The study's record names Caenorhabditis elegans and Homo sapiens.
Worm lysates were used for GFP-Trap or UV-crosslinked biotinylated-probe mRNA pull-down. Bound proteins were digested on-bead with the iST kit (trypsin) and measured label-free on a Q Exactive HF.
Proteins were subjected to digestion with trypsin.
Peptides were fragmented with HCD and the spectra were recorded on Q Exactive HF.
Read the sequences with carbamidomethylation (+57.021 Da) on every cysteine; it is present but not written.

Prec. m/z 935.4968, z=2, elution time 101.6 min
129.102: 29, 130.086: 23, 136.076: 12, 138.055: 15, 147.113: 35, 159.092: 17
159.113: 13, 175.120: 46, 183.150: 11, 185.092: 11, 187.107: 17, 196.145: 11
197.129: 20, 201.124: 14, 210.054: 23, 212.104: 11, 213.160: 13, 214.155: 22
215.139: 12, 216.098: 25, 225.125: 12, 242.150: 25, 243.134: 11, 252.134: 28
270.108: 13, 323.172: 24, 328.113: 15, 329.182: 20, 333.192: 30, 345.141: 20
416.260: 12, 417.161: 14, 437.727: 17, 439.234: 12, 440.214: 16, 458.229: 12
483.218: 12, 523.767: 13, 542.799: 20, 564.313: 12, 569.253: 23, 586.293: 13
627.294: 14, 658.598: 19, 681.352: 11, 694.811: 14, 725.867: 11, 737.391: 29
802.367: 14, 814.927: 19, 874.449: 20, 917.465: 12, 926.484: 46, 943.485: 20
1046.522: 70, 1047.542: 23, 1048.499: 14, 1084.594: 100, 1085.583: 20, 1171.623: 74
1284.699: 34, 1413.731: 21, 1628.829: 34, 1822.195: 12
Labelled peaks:
175.120	y1 +R
416.260	y3 +IQ
737.391	y6 +SYA
874.449	y7 +H
1084.594	y9 +PL
542.799	y9++
1171.623	y10 +S
1284.699	y11 +L
1413.731	y12 +E
1628.829	y14 +SQ
814.927	y14++
242.150	b2 +QL
329.182	b3 +S
586.293	b5 +QE
225.125	b2-NH3
439.234	b4-H2O
440.214	b4-NH3
569.253	b5-NH3
681.352	b6-H2O
214.155	a2
926.484	parent-H2O++
185.092	int(SP)
201.124	int(LS)
215.139	int(EL-CO)
216.098	int(SQ)
243.134	int(EL)
345.141	int(SQE)
136.076	immonium Y
Likeliest peptide: QLSQELSPLHSYAIQR, probability 99%
Modified residues: none | Calculated mass: 1868.9745 Da | Matched intensity: 52% | Bonds covered: 10 of 15 | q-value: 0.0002 | Observed mass: 1868.979 Da